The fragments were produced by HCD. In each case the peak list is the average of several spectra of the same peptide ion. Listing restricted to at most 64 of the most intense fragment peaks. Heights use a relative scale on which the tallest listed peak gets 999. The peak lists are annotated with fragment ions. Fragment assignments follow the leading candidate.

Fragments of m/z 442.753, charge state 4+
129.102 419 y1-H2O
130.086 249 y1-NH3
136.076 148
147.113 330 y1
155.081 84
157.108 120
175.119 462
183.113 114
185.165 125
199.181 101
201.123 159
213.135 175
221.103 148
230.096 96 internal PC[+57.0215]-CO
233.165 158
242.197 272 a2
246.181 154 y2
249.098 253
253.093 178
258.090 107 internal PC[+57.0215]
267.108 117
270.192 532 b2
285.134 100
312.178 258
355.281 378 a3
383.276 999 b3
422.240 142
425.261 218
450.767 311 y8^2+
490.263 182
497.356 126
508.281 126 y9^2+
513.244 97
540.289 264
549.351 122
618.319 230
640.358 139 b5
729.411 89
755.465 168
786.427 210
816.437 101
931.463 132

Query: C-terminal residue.
K (lysine).

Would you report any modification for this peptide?
Yes, record carbamidomethylation on C5.

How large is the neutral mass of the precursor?
That works out to 1766.983 Da: (m/z − 1.00728) × 4.

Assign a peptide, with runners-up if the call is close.
RIIPC[+57.0215]LDVRDGQVVK 99%

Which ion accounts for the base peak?
m/z 383.276 is assigned as b3, that is, the first 3 residues (RII), charge 1+.